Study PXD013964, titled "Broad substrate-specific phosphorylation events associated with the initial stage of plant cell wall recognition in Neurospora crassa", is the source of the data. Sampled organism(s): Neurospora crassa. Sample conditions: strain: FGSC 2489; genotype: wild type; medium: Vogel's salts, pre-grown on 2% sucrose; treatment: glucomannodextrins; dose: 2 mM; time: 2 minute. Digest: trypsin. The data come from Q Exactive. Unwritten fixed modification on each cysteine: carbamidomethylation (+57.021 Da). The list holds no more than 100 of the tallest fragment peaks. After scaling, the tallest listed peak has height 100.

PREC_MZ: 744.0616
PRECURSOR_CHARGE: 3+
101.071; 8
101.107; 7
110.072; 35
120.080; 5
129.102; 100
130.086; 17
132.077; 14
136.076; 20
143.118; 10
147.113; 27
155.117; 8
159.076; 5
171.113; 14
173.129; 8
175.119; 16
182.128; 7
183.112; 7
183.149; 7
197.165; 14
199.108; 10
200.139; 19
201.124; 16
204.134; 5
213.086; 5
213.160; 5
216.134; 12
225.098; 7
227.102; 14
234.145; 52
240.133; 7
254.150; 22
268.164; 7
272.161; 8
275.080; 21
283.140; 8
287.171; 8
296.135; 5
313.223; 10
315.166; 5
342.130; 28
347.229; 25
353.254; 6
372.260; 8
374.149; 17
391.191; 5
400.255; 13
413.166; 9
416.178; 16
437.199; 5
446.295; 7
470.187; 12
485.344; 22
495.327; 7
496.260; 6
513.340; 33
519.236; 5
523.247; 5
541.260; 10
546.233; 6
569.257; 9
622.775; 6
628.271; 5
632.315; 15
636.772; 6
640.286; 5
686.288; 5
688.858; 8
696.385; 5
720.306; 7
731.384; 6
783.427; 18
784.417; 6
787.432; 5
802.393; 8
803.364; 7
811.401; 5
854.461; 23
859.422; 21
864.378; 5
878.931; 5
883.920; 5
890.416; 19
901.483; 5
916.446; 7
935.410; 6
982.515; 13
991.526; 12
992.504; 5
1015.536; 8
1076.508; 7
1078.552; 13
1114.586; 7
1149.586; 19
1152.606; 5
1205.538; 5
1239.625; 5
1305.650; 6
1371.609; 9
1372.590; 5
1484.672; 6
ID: KASLLPEDAGVASHASSYVLSK
Conf.: confident
Runners-up: nothing close
Modified residues: none
Molecular formula: C98H160N26O33
Monoisotopic mass: 2229.1641 Da
Precursor error: -0.5 ppm
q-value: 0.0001
Species: Neurospora crassa
Stretches of unproven order: K1-A2, P6-D8, A9-G10
Labelled peaks: 129.102: y1-H2O, 234.145: y2, 110.072: immonium H, 513.340: b5, 342.130: int PED, 147.113: y1, 347.229: y3, 854.461: b8, 485.344: a5, 254.150: int ASL-H2O, 859.422: y17²⁺, 136.076: immonium Y, 1149.586: y11, 200.139: b2, 783.427: y7, 130.086: y1-NH3, 400.255: b4, 982.515: b10, 1078.552: y10, 991.526: y9, 216.134: y2-H2O, 470.187: int PEDAG, 569.257: int PEDAGV, 413.166: int PEDA, 372.260: a4, 272.161: int ASL, 688.858: b14²⁺, 287.171: b3, 802.393: b17-H2O²⁺, 182.128: b2-H2O, 446.295: y4, 101.107: a1, 183.112: b2-NH3, 495.327: b5-H2O, 496.260: y9²⁺, 811.401: b17²⁺, 296.135: int ASH, 696.385: y6, 1152.606: b12, 437.199: int SSYV, 315.166: int GVAS